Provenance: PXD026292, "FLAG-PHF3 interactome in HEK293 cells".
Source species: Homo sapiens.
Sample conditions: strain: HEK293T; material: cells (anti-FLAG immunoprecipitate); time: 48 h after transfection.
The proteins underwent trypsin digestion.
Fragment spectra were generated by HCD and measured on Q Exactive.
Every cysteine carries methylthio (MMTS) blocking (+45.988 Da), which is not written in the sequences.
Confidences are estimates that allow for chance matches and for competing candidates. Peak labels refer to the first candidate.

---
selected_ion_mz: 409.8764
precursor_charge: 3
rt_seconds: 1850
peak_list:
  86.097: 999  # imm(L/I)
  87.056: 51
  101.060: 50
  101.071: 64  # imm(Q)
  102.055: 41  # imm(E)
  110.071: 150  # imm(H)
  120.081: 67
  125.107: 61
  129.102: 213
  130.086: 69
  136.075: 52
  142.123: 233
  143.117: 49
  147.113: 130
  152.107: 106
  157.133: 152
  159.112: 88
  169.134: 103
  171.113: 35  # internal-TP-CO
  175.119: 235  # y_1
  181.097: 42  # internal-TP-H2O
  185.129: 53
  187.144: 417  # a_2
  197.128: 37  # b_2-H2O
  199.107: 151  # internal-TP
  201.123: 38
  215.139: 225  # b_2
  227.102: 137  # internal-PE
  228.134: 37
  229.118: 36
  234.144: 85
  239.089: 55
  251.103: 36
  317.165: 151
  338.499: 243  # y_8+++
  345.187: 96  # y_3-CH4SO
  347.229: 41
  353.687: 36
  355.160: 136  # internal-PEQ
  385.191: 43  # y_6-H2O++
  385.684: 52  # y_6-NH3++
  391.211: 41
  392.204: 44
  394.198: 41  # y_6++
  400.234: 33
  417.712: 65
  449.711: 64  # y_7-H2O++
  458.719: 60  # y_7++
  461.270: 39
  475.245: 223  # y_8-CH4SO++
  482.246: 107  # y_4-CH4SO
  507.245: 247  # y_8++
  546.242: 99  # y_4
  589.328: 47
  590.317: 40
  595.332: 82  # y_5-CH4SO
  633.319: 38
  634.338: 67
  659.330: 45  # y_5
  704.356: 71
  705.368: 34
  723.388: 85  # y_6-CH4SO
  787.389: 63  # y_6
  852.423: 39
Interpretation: LTPEQLHSM[Oxidation]R
Match probability: 0.99
Mods: oxidation on M9
Elemental formula: C51H86N16O17S
Matched intensity: 62%
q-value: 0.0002
Protein match: Cytochrome c oxidase assembly factor 3 homolog, mitochondrial (COA3, Q9Y2R0)
Protein positions: 30-39
Taxon: Homo sapiens
Residues whose order the peaks leave open: L1-T2, H7-M9